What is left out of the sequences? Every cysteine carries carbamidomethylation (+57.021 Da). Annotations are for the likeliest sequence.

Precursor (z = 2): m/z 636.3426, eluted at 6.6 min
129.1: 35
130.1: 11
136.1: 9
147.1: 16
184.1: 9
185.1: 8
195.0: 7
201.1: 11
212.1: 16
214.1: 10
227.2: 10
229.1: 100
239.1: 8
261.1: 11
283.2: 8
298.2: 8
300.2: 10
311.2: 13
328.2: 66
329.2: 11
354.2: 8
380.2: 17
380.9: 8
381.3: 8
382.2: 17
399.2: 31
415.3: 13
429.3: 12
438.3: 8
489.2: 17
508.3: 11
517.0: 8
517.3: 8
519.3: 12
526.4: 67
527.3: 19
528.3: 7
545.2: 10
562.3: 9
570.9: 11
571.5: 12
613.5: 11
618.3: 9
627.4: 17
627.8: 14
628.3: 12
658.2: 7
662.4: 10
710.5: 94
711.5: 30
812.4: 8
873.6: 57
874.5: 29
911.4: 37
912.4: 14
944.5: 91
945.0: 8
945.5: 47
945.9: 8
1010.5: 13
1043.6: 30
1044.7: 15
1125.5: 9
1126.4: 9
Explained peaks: y1+ at 147.1, y4+ at 429.3, y5+ at 526.4, y6+ at 613.5, y7+ at 710.5, y8+ at 873.6, y9+ at 944.5, y10+ at 1043.6, b2+ at 229.1, b3+ at 328.2, b4+ at 399.2, b5+ at 562.3, b11+ at 1125.5, y1-H2O+ at 129.1, y5-H2O+ at 508.3, y6-H2O++ at 298.2, b2-NH3+ at 212.1, b3-NH3+ at 311.2, b4-NH3+ at 382.2, b5-NH3+ at 545.2, a2+ at 201.1, a3+ at 300.2, p-H2O++ at 627.4, Y immonium at 136.1, y5+ isotope at 527.3, y7+ isotope at 711.5, y8+ isotope at 874.5, y10+ isotope at 1044.7
Matches: {"NNVAYPSPPGKK": "firm"}
Modifications: none
Molecular formula: C57H90N16O17
Calculated monoisotopic mass: 1270.6670 Da
Bonds covered: 8 of 11
Taxon: Nitrosopumilus maritimus
Observed mass: 1270.671 Da
Order taken from the database: P9-K11

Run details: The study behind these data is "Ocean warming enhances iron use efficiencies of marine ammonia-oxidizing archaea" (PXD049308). The analysed material came from Nitrosopumilus maritimus SCM1. Sample conditions: strain: SCM1; material: whole cells; medium: trace metal clean medium with 1 mM ammonia. Protein cleavage by trypsin. Analysis was carried out on Orbitrap Fusion. MS2 resolution: low (0.5 m/z tolerance).